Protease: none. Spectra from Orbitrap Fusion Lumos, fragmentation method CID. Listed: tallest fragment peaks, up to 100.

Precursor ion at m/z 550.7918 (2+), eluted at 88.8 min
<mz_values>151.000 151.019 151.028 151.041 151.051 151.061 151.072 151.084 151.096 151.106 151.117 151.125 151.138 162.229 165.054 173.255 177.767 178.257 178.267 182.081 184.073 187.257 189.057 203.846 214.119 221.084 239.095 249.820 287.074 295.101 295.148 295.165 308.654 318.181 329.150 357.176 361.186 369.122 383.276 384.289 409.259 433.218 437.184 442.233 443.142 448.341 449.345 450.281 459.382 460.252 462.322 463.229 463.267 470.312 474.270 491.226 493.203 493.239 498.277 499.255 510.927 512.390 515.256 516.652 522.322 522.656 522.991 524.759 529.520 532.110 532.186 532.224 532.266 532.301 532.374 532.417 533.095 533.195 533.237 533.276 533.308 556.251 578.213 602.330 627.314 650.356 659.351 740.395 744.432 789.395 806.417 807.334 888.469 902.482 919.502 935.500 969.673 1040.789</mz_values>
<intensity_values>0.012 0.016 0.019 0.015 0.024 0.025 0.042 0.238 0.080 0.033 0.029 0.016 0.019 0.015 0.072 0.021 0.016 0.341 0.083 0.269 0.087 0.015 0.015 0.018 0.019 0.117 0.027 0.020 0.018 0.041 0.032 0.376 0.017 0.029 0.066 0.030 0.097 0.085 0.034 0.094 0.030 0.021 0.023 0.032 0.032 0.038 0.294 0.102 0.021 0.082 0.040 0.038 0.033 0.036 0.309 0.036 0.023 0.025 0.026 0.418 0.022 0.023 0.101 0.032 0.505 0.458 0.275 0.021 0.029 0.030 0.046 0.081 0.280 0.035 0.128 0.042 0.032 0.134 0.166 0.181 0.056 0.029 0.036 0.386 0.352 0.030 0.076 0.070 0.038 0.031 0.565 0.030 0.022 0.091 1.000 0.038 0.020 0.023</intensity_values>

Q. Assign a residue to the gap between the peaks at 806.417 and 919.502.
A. Observed 113.085, residue mass 113.084, matched to leucine or isoleucine (L/I).

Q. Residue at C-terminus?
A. Tyrosine (Y)

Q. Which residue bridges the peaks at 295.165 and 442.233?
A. Taking the difference yields 147.068, in agreement with phenylalanine (F), residue mass 147.068.

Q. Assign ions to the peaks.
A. y1+ +Y 182.081; y2+ +L 295.165; y3+ +F 442.233; y4+ +G 499.255; y5+ +Q 627.314; y6+ +I 740.395; b2+ +NV 214.119; b3+ +F 361.186; b4+ +I 474.270; b5+ +Q 602.330; b6+ +G 659.351; b7+ +F 806.417; b8+ +L 919.502; b7-NH3+ 789.395; b8-NH3+ 902.482; GFL internal 318.181

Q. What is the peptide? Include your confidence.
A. NVFIQGFLY
ID confidence: very strong
Could also be: none close

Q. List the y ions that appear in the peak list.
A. y1, y2, y3, y4, y5 and y6.